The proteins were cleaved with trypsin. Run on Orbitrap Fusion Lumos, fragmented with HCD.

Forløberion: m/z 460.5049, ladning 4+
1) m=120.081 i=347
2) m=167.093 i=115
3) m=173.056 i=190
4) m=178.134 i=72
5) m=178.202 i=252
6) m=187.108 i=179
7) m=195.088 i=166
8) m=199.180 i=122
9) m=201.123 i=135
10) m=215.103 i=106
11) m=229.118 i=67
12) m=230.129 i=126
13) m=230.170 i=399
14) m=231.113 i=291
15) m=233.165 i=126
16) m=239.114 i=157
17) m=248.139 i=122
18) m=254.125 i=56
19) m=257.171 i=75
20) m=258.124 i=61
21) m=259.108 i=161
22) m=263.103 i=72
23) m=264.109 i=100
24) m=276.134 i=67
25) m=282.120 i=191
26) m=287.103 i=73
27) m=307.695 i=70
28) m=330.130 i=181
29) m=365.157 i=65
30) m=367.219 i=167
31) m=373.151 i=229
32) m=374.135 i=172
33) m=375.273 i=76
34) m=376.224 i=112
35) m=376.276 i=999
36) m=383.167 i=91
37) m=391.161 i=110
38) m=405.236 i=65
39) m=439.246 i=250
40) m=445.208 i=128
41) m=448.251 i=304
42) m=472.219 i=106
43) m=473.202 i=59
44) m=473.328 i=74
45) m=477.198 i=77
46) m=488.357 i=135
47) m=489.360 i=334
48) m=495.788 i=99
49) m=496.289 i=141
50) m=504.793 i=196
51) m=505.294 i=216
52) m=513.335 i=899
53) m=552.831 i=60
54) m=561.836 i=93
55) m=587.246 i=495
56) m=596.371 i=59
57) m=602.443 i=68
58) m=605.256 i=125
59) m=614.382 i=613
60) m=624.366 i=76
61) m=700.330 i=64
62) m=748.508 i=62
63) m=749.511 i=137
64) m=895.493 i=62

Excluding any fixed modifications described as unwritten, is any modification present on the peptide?
Yes: a TMT 6/10/11-plex tag on K14.

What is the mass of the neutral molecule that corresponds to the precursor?
Subtract 1.00728 from the m/z and multiply the result by 4: 1837.990 Da.

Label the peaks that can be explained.
376.276: y1 | 513.335: y2 | 614.382: y3 | 587.246: b5-H2O | 230.170: intact tag | 120.081: Imm-F | 448.251: y6 2+ | 439.246: y6-H2O 2+ | 373.151: b3-H2O | 505.294: y7 2+ isotope | 504.793: y7 2+ | 282.120: int. SGH | 330.130: int. DVD | 187.108: int. DV-CO | 374.135: b3-NH3 | 367.219: y4-H2O 2+ | 195.088: int. GH | 259.108: b2-NH3 | 239.114: int. HT | 201.123: int. IS | 605.256: b5 | 248.139: a2 | 167.093: int. GH-CO | 376.224: y4 2+ | 391.161: b3 | 472.219: b4-H2O | 215.103: int. DV | 264.109: int. SGH-H2O | 495.788: y7-H2O 2+ | 383.167: int. SGHT | 477.198: int. FDVD | 257.171: y2 2+ | 263.103: int. FD | 307.695: y3 2+ | 229.118: int. DI | 276.134: b2 | 700.330: b6-H2O | 895.493: y6 | 258.124: b2-H2O | 473.202: b4-NH3 | 596.371: y3-H2O

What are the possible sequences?
- QFDVDILISGHTHK(+229.16)	99%

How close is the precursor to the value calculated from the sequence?
Error +0.8 ppm vs. calculated m/z 460.5045.

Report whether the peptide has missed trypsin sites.
There are none.

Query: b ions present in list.
b2, b3 and b5.

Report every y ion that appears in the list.
y1, y2, y3, y4, y6 and y7.